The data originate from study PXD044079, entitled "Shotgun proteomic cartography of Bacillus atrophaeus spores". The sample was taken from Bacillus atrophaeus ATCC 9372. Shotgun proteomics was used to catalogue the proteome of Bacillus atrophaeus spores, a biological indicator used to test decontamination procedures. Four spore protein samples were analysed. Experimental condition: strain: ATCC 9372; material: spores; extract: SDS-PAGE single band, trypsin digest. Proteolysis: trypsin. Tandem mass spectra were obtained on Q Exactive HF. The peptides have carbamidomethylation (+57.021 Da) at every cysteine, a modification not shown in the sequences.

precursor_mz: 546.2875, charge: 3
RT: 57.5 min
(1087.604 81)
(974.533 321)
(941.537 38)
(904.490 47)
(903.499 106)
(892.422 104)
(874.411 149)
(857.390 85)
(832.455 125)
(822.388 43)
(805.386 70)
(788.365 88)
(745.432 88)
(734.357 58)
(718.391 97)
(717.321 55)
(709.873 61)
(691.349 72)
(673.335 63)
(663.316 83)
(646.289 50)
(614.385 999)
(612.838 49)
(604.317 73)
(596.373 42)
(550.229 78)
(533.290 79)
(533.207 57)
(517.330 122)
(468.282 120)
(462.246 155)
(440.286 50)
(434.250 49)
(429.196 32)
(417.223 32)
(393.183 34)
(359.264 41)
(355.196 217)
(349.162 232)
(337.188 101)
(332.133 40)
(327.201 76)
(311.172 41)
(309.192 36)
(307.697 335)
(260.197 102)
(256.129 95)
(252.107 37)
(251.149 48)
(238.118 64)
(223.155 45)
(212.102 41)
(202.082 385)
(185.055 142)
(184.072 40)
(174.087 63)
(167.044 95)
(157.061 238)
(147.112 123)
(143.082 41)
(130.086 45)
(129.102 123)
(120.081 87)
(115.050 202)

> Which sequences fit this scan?
SNPNHIAASMPGTVIK
Confidence in the match: 99%

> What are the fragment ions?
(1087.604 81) [y(11)]
(974.533 321) [y(10)]
(941.537 38) [unassigned]
(904.490 47) [unassigned]
(903.499 106) [y(9)]
(892.422 104) [b(9)]
(874.411 149) [b(9)-18]
(857.390 85) [unassigned]
(832.455 125) [y(8)]
(822.388 43) [unassigned]
(805.386 70) [b(8)]
(788.365 88) [b(8)-17]
(745.432 88) [y(7)]
(734.357 58) [b(7)]
(718.391 97) [y(14)(2+)]
(717.321 55) [b(7)-17]
(709.873 61) [y(14)-17(2+)]
(691.349 72) [unassigned]
(673.335 63) [unassigned]
(663.316 83) [b(6)]
(646.289 50) [b(6)-17]
(614.385 999) [y(6)]
(612.838 49) [y(12)(2+)]
(604.317 73) [PNHIAA internal]
(596.373 42) [y(6)-18]
(550.229 78) [b(5)]
(533.290 79) [unassigned]
(533.207 57) [b(5)-17]
(517.330 122) [y(5)]
(468.282 120) [PGTVI internal]
(462.246 155) [PNHI internal]
(440.286 50) [unassigned]
(434.250 49) [unassigned]
(429.196 32) [unassigned]
(417.223 32) [unassigned]
(393.183 34) [unassigned]
(359.264 41) [y(3)]
(355.196 217) [PGTV internal]
(349.162 232) [PNH internal]
(337.188 101) [unassigned]
(332.133 40) [unassigned]
(327.201 76) [unassigned]
(311.172 41) [unassigned]
(309.192 36) [unassigned]
(307.697 335) [y(6)(2+)]
(260.197 102) [y(2)]
(256.129 95) [PGT internal]
(252.107 37) [NH internal]
(251.149 48) [HI internal]
(238.118 64) [PGT-18 internal]
(223.155 45) [HI-28 internal]
(212.102 41) [NP internal]
(202.082 385) [b(2)]
(185.055 142) [b(2)-17]
(184.072 40) [b(2)-18]
(174.087 63) [a(2)]
(167.044 95) [unassigned]
(157.061 238) [unassigned]
(147.112 123) [y(1)]
(143.082 41) [AA internal]
(130.086 45) [y(1)-17]
(129.102 123) [y(1)-18]
(120.081 87) [unassigned]
(115.050 202) [unassigned]

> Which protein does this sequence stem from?
Pyruvate carboxylase (BATR1942_05205, A0ABM5LVT0), residues 1076 to 1091.